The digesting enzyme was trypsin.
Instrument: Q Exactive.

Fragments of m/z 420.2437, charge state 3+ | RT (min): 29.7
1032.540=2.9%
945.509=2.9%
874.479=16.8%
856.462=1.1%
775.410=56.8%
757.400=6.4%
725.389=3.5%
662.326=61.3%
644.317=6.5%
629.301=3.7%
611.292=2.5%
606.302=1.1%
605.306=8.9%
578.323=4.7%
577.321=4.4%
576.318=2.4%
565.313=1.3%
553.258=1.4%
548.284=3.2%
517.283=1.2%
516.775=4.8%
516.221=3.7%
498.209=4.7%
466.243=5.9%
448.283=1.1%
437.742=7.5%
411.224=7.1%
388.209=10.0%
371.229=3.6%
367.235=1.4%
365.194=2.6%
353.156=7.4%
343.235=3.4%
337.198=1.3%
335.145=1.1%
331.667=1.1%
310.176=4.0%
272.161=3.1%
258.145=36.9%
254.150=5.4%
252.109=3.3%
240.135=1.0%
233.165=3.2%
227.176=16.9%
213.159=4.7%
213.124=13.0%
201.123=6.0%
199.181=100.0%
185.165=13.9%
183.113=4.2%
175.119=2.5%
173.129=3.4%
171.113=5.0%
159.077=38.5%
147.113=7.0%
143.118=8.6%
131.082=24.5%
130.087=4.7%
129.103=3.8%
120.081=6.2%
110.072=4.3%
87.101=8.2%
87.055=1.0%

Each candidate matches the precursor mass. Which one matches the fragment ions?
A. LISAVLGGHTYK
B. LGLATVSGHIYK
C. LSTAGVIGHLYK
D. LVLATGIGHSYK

LISAVLGGHTYK, labeled A. Matched b and y ions stand at 15 for A, 3 for B, 3 for C and 3 for D.

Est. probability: 99%
Ions assigned: imm H = 110.072, y1-H2O = 129.103, y1-NH3 = 130.087, int. SA-CO = 131.082, int. AV-CO = 143.118, y1 = 147.113, int. SA = 159.077, int. AV = 171.113, int. IS-CO = 173.129, int. IS-H2O = 183.113, int. VL-CO = 185.165, a2 = 199.181, int. IS = 201.123, int. VL = 213.159, b2 = 227.176, int. SAV-H2O = 240.135, int. GGH = 252.109, int. ISA-H2O = 254.150, int. SAV = 258.145, int. ISA = 272.161, y2 = 310.176, y6²⁺ = 331.667, int. GGHT = 353.156, int. LGGH = 365.194, b4-H2O = 367.235, int. ISAV = 371.229, y7²⁺ = 388.209, y3 = 411.224, y8²⁺ = 437.742, y10²⁺ = 516.775, y10²⁺ iso1 = 517.283, y4 = 548.284, y5 = 605.306, y5 iso1 = 606.302, y6-H2O = 644.317, y6 = 662.326, y7-H2O = 757.400, y7 = 775.410, y8-H2O = 856.462, y8 = 874.479, y9 = 945.509, y10 = 1032.540